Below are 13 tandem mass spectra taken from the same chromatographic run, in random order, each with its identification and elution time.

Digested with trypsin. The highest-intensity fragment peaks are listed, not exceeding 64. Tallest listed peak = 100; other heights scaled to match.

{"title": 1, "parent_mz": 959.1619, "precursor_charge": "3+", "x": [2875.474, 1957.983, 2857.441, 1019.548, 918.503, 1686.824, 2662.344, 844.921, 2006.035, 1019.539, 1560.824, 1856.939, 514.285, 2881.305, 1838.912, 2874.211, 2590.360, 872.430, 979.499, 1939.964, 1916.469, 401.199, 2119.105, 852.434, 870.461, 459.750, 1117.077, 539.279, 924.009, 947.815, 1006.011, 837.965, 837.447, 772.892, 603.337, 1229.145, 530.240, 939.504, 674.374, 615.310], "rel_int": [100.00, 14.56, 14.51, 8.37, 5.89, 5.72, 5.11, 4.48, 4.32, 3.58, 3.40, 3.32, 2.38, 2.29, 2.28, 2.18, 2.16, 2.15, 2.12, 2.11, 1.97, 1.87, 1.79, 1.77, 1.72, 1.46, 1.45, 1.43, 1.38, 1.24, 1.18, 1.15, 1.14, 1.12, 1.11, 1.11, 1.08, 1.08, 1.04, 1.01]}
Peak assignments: b4 401.199 | y9 2+ 459.750 | b5 514.285 | y6 603.337 | y7 674.374 | b8-H2O 852.434 | b8 870.461 | b16 2+ 872.430 | y9 918.503 | b18 2+ 979.499 | y10 1019.548 | y21 2+ 1117.077 | b23 2+ 1229.145 | y15 1560.824 | b15 1686.824 | b17-H2O 1838.912 | b17 1856.939 | b18-H2O 1939.964 | b18 1957.983 | y19 2006.035 | y20 2119.105 | y24 2590.360 | prec 2875.474
First choice: TLADLENIC[Carbamidomethyl]ATLKENGITPFALANASK, 0.99
Retention time: 86.8 min

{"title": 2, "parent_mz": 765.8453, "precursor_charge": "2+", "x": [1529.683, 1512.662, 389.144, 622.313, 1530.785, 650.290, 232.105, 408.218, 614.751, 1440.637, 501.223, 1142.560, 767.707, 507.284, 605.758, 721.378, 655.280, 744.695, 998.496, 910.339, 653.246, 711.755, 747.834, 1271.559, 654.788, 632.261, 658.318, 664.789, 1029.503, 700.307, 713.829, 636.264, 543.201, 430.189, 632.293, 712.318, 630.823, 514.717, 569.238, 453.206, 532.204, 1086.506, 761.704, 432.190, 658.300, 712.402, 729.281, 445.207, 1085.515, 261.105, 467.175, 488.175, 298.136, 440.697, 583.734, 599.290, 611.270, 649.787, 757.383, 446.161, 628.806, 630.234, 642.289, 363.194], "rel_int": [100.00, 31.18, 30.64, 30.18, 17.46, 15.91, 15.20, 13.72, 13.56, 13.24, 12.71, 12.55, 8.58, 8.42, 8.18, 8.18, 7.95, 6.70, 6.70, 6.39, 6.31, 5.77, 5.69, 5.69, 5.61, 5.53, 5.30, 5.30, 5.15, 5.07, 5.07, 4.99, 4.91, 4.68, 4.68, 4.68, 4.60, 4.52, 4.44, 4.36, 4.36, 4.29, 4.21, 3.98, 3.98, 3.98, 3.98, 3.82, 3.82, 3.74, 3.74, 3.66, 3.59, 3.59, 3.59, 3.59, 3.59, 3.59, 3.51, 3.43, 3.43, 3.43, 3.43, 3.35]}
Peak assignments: a2 232.105 | b3 389.144 | y3 408.218 | b4 446.161 | y4 507.284 | y5 622.313 | y6 721.378 | y8 998.496 | y9 1085.515 | y11 1271.559
First choice: C[Carbamidomethyl]VEGSNYVDVNFK, 0.99
Retention time: 38.6 min

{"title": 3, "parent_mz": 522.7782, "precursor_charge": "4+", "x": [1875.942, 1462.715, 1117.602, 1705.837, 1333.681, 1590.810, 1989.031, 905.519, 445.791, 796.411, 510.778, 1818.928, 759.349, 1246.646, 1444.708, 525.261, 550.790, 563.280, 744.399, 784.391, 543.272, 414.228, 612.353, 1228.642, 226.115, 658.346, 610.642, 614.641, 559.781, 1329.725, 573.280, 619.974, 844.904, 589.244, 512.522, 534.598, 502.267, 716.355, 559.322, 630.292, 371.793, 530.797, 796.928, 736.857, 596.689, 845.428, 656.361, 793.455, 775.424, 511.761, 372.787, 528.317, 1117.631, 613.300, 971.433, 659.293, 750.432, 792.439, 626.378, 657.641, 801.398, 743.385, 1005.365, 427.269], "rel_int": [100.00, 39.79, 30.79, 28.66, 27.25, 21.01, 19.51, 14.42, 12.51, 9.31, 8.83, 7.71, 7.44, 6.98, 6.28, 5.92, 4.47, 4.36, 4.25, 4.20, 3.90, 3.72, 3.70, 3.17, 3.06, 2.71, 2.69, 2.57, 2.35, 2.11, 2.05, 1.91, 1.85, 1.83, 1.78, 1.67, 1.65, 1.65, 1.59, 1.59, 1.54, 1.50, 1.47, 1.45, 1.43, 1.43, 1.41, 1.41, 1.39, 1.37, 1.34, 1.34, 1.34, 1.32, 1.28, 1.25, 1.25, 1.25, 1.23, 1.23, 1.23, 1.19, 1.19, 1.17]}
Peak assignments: internal GLDK 414.228 | y3-NH3 427.269 | y8-NH3 2+ 502.267 | y8 2+ 510.778 | y9-NH3 2+ 550.790 | y5-NH3 612.353 | b6 626.378 | y11-H2O 2+ 658.346 | y6-NH3 775.424 | y6 792.439 | y14-NH3 2+ 844.904 | y7 905.519 | y9 1117.602 | y10-H2O 1228.642 | y10 1246.646 | y11 1333.681 | y12-H2O 1444.708 | y12 1462.715 | y13 1590.810 | y14 1705.837 | y15 1818.928 | y16 1875.942 | y17 1989.031
First choice: VIGLDKESEPDIYNAIRR, 0.99
Retention time: 46.4 min

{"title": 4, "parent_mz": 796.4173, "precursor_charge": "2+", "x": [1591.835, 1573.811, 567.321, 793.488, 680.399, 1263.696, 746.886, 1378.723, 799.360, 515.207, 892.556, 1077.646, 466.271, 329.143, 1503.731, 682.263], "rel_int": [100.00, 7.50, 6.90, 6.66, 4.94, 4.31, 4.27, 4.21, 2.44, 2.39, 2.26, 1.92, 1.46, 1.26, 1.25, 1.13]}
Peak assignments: b3 329.143 | y3 466.271 | b5 515.207 | y4 567.321 | y5 680.399 | y13 2+ 746.886 | y6 793.488 | b8 799.360 | y7 892.556 | y11 1263.696 | y12 1378.723 | prec 1591.835
First choice: VNDGEGQVILTYKR, 0.90; alternatively VNDGEGQVLLTYKR, 0.05
These differ only by I and L, which have the same mass.
Retention time: 25.8 min

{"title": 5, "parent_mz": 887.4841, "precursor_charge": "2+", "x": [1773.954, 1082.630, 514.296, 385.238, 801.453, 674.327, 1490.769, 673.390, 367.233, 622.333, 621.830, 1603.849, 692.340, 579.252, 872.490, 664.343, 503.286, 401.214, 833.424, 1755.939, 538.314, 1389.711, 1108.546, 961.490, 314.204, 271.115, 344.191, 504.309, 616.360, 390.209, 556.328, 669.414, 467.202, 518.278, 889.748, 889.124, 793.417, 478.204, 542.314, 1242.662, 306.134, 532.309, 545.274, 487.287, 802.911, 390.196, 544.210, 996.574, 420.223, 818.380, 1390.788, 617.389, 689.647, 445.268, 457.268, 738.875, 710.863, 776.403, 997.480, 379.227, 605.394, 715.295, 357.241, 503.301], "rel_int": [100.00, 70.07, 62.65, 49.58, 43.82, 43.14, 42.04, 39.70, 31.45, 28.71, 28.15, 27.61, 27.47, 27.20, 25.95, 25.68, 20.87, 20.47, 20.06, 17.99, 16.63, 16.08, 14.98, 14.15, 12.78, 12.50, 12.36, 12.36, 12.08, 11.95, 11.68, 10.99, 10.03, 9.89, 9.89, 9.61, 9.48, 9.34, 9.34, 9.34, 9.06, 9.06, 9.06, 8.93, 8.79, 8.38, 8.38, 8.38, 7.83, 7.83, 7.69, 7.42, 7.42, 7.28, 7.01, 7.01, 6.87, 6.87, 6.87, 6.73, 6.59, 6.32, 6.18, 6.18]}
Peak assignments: b4-H2O 367.233 | b4 385.238 | y3 390.209 | y4 503.286 | b5-H2O 514.296 | b5 532.309 | y11 2+ 621.830 | y11 2+ isotope 622.333 | a6 664.343 | y6 673.390 | b6-H2O 674.327 | b6 692.340 | y14-H2O 2+ 793.417 | y7 801.453 | y8 872.490 | y10 1082.630 | y11 1242.662 | y12 1389.711 | y13 1490.769 | y14 1603.849 | prec 1773.954
First choice: GLITFC[Carbamidomethyl]PLAQGLLTNR, 0.99
Retention time: 81.8 min

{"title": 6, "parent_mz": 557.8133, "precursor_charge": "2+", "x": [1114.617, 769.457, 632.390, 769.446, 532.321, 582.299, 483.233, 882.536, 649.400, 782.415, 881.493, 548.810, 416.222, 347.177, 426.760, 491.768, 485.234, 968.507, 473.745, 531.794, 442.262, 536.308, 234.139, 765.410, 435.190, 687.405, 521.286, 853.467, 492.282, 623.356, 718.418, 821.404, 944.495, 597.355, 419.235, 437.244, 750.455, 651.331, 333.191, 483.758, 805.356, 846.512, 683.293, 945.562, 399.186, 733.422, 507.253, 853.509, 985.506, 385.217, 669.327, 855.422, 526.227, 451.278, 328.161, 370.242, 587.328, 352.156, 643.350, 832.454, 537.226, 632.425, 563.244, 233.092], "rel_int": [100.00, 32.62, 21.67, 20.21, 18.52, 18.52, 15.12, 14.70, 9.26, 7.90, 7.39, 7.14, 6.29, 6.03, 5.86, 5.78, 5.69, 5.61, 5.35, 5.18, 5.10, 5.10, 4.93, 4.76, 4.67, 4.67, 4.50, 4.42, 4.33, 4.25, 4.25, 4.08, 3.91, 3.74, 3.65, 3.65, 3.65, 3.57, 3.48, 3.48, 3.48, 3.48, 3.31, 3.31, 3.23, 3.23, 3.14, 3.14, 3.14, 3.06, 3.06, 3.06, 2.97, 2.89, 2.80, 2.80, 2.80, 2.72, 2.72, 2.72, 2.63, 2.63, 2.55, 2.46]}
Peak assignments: b2 233.092 | y2 234.139 | b3-H2O 328.161 | internal IHVS 437.244 | b4 483.233 | prec-H2O 2+ 548.810 | b5 582.299 | y6 632.390 | b6-H2O 651.331 | b6 669.327 | y7 769.457 | b7 782.415 | b8 881.493 | y8 882.536 | b9 968.507 | prec 1114.617
First choice: MTIHVSLVSK, 0.99
Retention time: 29.8 min

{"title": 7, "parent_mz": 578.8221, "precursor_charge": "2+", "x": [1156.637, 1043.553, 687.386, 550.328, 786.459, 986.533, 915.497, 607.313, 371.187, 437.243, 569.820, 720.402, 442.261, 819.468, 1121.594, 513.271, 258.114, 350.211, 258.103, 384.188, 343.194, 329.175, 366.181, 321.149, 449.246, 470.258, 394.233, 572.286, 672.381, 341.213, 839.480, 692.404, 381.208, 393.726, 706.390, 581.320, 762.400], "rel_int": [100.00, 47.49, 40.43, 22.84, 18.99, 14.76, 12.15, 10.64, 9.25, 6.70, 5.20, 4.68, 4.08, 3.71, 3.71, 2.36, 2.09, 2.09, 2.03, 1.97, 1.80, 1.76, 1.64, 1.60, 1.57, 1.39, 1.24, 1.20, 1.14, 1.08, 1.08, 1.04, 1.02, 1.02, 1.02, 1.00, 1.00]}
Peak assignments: y2-NH3 321.149 | a4 343.194 | b4 371.187 | y6 2+ 393.726 | y3 437.243 | a5 442.261 | y7-H2O 2+ 449.246 | b5 470.258 | y9-H2O 2+ 513.271 | y4 550.328 | prec-H2O 2+ 569.820 | b6 607.313 | y5 687.386 | a7 692.404 | b7 720.402 | y6 786.459 | b8 819.468 | y7 915.497 | y8 986.533 | y9 1043.553 | prec 1156.637
First choice: LGAEVHIVYR, 0.99
Retention time: 24.8 min

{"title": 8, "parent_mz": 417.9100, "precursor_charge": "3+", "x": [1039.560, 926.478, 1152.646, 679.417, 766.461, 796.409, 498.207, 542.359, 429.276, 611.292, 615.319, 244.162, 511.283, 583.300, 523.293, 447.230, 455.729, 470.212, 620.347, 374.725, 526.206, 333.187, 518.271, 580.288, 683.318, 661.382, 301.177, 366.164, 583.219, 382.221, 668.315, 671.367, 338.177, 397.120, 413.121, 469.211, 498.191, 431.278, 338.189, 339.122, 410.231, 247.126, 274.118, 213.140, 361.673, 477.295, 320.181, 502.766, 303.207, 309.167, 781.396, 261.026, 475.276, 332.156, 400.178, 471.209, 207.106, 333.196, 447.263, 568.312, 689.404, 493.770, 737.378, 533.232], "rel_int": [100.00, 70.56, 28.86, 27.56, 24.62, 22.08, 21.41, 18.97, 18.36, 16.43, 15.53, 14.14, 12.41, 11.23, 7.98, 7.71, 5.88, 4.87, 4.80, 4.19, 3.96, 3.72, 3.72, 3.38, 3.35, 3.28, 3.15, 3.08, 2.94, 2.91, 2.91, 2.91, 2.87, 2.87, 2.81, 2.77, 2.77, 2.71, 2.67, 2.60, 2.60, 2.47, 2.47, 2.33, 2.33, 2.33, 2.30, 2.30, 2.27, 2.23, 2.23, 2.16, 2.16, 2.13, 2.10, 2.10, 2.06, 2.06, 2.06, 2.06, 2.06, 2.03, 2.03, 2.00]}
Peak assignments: y2 244.162 | internal LC[Carbamidomethyl] 274.118 | internal SHL 338.177 | y7-H2O 2+ 374.725 | y4 429.276 | internal LC[Carbamidomethyl]SH 498.207 | y9-H2O 2+ 511.283 | y5 542.359 | y10-NH3 2+ 568.312 | y6 679.417 | y8 926.478 | y9 1039.560 | y10 1152.646
First choice: VILC[Carbamidomethyl]SHLGKPK, 0.99
Retention time: 10.1 min

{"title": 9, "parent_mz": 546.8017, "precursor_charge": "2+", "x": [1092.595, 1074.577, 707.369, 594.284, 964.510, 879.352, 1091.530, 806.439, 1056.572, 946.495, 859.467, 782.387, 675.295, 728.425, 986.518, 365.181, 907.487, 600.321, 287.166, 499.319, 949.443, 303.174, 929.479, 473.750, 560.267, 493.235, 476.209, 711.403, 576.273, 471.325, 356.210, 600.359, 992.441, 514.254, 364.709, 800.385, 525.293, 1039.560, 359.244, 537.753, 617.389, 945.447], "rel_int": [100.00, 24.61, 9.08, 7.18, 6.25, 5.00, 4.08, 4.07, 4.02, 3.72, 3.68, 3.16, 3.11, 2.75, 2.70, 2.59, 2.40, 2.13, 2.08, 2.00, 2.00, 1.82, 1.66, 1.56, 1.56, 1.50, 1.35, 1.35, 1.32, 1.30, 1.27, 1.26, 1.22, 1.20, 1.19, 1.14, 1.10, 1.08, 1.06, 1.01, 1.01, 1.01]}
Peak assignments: b3 287.166 | b7-NH3 2+ 356.210 | b7 2+ 364.709 | y3 365.181 | a5 471.325 | b9 2+ 473.750 | y4-NH3 476.209 | y4 493.235 | b5 499.319 | y5-H2O 576.273 | y5 594.284 | b6 600.359 | y6 707.369 | b7-NH3 711.403 | b7 728.425 | y7 806.439 | b8 859.467 | y8 907.487 | b9-NH3 929.479 | b9 946.495 | y9 964.510 | prec 1092.595
First choice: KGTVLTQMSK, 0.99
Retention time: 6.3 min

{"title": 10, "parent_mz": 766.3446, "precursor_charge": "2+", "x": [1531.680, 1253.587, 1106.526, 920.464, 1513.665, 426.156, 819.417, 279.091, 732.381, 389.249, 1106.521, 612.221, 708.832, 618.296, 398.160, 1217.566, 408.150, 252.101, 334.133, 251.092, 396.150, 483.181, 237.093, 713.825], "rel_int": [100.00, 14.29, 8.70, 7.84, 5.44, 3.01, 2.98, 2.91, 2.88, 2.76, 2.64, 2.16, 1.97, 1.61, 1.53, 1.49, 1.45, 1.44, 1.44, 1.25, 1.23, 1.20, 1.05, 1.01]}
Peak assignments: b2 279.091 | y3 389.249 | b3-H2O 408.150 | b3 426.156 | b4 483.181 | b5 612.221 | y11-H2O 2+ 618.296 | y12 2+ 708.832 | y6 732.381 | y7 819.417 | y8 920.464 | y10 1106.526 | y11 1253.587 | prec 1531.680
First choice: DYFGETSEDVNKK, 0.99
Retention time: 17.2 min

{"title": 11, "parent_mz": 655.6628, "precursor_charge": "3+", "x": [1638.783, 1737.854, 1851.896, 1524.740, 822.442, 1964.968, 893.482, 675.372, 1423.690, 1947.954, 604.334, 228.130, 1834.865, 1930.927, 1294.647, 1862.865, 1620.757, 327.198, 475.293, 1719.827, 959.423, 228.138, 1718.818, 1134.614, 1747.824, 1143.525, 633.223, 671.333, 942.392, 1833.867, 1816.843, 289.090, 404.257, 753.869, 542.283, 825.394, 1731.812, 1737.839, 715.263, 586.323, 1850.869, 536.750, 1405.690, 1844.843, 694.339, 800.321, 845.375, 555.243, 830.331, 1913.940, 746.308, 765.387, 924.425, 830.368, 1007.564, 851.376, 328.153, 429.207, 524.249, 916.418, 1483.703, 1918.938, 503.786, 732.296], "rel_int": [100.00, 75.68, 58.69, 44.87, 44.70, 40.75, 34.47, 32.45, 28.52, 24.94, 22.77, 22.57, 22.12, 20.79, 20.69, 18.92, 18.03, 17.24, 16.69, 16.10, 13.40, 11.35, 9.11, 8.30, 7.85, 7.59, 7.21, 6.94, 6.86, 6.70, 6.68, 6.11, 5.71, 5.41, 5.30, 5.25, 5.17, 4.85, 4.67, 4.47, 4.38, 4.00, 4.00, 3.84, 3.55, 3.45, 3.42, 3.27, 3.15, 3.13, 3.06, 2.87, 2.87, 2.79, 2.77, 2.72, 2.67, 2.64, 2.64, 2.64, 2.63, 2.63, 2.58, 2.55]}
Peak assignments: b2 228.138 | b3 327.198 | y3 404.257 | internal NVNT 429.207 | y4 475.293 | y9 2+ 503.786 | b5 542.283 | y5-H2O 586.323 | y5 604.334 | b6 671.333 | y6 675.372 | y13-H2O 2+ 753.869 | y7 822.442 | y8 893.482 | b8-NH3 942.392 | b8 959.423 | y10 1134.614 | b10 1143.525 | y11 1294.647 | y12-H2O 1405.690 | y12 1423.690 | y13 1524.740 | y14-H2O 1620.757 | y14 1638.783 | y15-H2O 1719.827 | y15 1737.854 | y16-H2O 1833.867 | y16-NH3 1834.865 | y16 1851.896 | prec 1964.968
First choice: INVNTEC[Carbamidomethyl]QLAFAEATRK, 0.99
Retention time: 41.5 min

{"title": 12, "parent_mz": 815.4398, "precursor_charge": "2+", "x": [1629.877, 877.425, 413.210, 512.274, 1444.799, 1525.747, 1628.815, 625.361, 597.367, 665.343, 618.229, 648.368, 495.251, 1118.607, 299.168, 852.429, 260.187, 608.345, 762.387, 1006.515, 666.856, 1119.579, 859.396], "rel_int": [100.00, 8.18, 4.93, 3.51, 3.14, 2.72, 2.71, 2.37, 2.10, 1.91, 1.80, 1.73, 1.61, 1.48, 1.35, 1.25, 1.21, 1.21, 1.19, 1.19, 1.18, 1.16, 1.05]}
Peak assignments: b3 299.168 | b4 413.210 | b5-NH3 495.251 | b5 512.274 | a6 597.367 | b6-NH3 608.345 | b6 625.361 | y5 665.343 | y7-H2O 859.396 | y7 877.425 | y9 1118.607 | y12 1444.799 | prec 1629.877
First choice: ANINVLKPDEEFIK, 0.99
Retention time: 47.3 min

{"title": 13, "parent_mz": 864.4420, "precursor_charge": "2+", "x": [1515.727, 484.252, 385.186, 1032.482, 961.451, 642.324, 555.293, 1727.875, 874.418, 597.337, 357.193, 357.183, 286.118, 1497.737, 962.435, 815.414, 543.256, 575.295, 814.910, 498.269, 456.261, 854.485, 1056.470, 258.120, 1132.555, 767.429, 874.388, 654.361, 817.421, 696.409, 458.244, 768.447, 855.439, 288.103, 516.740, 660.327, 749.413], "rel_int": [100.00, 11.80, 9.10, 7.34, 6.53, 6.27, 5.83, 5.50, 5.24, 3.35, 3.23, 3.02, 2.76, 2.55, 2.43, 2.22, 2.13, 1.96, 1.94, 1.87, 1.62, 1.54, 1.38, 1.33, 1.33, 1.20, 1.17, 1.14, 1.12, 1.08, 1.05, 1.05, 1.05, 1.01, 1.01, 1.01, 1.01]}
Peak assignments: internal PGMV 385.186 | b5 498.269 | y10 2+ 516.740 | internal PGMVVA 555.293 | y5 575.295 | b6 597.337 | b7 696.409 | y16 2+ 814.910 | y16 2+ isotope 815.414 | b9 854.485 | prec-H2O 2+ 855.439 | y8 874.418 | y9 961.451 | y10 1032.482 | y15-H2O 1497.737 | y15 1515.727 | prec 1727.875
First choice: VIPGMVVASPSDDIEAK, 0.99
Retention time: 50.7 min